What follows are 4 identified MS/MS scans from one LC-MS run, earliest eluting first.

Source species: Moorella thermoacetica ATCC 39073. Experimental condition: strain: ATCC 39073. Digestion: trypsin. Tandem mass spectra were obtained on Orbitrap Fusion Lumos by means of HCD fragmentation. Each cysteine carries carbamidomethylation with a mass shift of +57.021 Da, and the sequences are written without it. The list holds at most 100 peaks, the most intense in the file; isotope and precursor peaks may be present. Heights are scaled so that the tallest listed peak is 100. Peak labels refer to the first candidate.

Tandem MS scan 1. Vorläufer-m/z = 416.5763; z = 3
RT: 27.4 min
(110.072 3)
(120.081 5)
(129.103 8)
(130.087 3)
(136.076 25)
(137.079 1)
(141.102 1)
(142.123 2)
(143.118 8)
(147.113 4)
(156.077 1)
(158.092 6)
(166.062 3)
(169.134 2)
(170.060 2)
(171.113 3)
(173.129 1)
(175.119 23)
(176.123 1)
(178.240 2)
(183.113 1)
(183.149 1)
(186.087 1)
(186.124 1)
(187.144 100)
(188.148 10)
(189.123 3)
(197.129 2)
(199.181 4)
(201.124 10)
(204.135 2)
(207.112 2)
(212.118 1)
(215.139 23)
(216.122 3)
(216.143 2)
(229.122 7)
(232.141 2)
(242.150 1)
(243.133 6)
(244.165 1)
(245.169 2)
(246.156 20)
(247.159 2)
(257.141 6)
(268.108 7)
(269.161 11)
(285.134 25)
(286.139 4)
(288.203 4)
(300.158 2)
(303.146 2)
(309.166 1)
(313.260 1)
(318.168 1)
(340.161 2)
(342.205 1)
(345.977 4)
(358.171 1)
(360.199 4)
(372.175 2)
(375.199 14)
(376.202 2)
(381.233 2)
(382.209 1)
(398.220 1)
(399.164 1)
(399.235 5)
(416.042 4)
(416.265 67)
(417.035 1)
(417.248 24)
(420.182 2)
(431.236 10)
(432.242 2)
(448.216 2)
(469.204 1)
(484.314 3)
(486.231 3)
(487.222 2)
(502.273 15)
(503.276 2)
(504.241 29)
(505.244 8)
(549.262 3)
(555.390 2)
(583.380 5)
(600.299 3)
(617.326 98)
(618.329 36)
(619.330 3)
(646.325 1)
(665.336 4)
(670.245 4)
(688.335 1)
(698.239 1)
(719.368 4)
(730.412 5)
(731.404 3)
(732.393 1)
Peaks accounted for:
mz,ion
136.076,Imm-Y
137.079,Imm-Y isotope
158.092,y1-NH3+
169.134,b3-H2O++
175.119,y1+
176.123,y1+ isotope
216.122,y4++
246.156,y2+
247.159,y2+ isotope
360.199,y3+
431.236,y4+
432.242,y4+ isotope
484.314,b4+
502.273,y5+
503.276,y5+ isotope
555.390,a5+
583.380,b5+
665.336,y6+
Top candidate: KIIEVYAANAR
Confidence: 99%
Formula: C56H94N16O16
Intensity explained: 17%
Probably co-isolated: TLLEEAR, 2+, precursor 416.23. Ions: b2+ 215.139, y3+ 375.199, y4+ 504.241, y5+ 617.326, y6+ 730.412

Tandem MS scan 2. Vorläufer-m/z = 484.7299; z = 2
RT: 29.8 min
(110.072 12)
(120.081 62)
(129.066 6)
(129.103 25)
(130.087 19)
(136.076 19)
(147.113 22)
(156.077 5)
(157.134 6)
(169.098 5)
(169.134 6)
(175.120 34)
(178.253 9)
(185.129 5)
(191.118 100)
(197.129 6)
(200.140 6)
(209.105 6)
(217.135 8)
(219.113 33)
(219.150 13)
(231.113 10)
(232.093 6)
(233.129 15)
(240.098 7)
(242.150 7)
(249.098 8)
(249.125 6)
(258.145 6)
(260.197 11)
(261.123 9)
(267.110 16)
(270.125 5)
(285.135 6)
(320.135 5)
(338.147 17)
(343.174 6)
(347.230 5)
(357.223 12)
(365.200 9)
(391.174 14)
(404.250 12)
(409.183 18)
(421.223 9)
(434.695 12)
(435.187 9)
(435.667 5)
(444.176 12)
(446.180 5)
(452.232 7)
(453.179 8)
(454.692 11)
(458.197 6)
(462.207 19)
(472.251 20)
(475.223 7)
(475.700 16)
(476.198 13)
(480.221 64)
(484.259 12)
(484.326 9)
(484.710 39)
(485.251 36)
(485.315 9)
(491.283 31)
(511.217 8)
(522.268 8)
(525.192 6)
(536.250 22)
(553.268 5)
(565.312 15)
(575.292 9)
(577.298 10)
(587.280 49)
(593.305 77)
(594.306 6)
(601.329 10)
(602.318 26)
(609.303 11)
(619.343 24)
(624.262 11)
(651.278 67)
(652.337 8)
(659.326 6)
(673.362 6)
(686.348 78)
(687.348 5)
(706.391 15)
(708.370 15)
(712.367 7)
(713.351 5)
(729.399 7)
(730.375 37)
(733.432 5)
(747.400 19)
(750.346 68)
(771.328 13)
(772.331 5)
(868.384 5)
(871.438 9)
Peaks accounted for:
mz,ion
120.081,Imm-F
175.120,y1+
191.118,a2+
219.113,b2+
357.223,y3-CH4SO+
421.223,y3+
472.251,y4-CH4SO+
536.250,y4+
587.280,y5-CH4SO+
651.278,y5+
686.348,y6-CH4SO+
687.348,y6-CH4SO+ isotope
750.346,y6+
Top candidate: AFVDDM(+15.99)VR
Confidence: 99%
Formula: C41H65N11O14S
Intensity explained: 34%
Probably co-isolated: EHAAALLQQSGSIK, 3+, precursor 484.93. Ions: y1+ 147.113, y2+ 260.197, b2+ 267.110, b3+ 338.147, y3+ 347.230, y4+ 404.250, b4+ 409.183, b5+ 480.221, y5+ 491.283, b6+ 593.305, y6+ 619.343, b7+ 706.391, y7+ 747.400

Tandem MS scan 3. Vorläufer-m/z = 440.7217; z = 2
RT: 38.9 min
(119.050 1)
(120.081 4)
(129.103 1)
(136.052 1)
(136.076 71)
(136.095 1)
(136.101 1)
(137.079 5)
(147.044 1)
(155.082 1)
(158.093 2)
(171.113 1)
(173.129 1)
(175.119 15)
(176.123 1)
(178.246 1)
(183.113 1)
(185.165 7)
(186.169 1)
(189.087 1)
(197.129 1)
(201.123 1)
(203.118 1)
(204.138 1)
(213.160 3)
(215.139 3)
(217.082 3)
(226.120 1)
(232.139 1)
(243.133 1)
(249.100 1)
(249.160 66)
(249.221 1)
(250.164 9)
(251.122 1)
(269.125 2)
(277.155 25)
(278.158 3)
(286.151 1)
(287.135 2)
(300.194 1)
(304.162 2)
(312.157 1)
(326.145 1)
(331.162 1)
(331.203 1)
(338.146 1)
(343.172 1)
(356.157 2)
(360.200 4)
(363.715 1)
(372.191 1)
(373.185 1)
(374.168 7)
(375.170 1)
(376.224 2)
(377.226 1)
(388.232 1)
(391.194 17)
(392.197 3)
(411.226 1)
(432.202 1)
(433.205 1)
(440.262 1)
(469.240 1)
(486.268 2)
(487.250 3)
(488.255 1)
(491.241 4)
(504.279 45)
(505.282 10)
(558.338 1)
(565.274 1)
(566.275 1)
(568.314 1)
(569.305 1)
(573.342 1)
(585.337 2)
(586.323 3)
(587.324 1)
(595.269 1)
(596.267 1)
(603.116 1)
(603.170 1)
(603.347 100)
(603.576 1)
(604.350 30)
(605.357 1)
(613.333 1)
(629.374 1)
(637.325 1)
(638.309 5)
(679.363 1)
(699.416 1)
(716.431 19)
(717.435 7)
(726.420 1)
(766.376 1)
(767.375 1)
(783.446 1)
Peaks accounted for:
mz,ion
120.081,Imm-F
158.093,y1-NH3+
175.119,y1+
176.123,y1+ isotope
215.139,a2+
243.133,b2+
286.151,y2-NH3+
343.172,y3-NH3+
360.200,y3+
372.191,b3-H2O+
432.202,precursor-NH3++
491.241,y4+
638.309,y5+
Top candidate: ELFMGQR
Confidence: 90%
Formula: C38H61N11O11S
Intensity explained: 8%

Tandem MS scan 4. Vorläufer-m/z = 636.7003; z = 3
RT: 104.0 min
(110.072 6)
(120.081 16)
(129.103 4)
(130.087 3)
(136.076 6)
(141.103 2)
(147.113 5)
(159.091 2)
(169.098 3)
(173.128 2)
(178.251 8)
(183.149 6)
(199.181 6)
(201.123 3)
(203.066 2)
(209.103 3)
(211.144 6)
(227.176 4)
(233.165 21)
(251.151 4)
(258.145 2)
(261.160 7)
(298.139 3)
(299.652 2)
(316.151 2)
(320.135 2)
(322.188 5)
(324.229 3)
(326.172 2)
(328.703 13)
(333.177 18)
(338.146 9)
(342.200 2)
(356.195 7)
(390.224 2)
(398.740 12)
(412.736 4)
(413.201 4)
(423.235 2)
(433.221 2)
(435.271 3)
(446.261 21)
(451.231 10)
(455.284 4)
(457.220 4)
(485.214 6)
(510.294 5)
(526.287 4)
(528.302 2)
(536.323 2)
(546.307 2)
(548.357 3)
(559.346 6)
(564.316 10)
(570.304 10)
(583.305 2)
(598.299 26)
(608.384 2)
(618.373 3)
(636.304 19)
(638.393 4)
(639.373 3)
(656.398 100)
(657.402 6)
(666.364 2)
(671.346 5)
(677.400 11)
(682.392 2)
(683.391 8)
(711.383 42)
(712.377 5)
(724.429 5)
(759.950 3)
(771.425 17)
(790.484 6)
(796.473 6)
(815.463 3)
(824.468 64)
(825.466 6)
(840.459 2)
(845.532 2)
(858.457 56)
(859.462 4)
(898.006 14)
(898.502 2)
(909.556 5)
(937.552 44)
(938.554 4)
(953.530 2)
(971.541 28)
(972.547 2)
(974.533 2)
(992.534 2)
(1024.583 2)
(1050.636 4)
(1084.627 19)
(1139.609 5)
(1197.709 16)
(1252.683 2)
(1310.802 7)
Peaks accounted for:
mz,ion
110.072,Imm-H
120.081,Imm-F
129.103,y1-H2O+
130.087,y1-NH3+
147.113,y1+
173.128,int LS-CO
183.149,int PL-CO
199.181,int LL-CO
201.123,int LS
203.066,int SD
209.103,int AH
211.144,int PL
227.176,int LL
233.165,a2+
251.151,int HL
258.145,y2-H2O+
261.160,b2+
299.652,b5++
316.151,y3-NH3+
320.135,int EAH-H2O
322.188,int AHL
324.229,int PLL
326.172,int DPL
328.703,y6++
333.177,y3+
338.146,int EAH
356.195,b6++
412.736,b7++
413.201,int LSDP
435.271,int AHLL
446.261,y4+
451.231,int EAHL
485.214,int FEAH
510.294,int PLLGE
559.346,y5+
570.304,a5+
598.299,b5+
638.393,y6-H2O+
639.373,y6-NH3+
656.398,y6+
657.402,y6+ isotope
683.391,a6+
711.383,b6+
724.429,y13++
759.950,y14++
771.425,y7+
796.473,a7+
815.463,y15-H2O++
824.468,b7+
825.466,b7+ isotope
858.457,y8+
859.462,y8+ isotope
898.006,y16++
898.502,y16++ isotope
909.556,a8+
937.552,b8+
938.554,b8+ isotope
953.530,y9-H2O+
971.541,y9+
972.547,y9+ isotope
1050.636,b9+
1084.627,y10+
1197.709,y11+
1252.683,b11+
1310.802,y12+
Top candidate: IFEAHLLLLSDPLLGEK
Confidence: 99%
Formula: C90H146N20O25
Intensity explained: 83%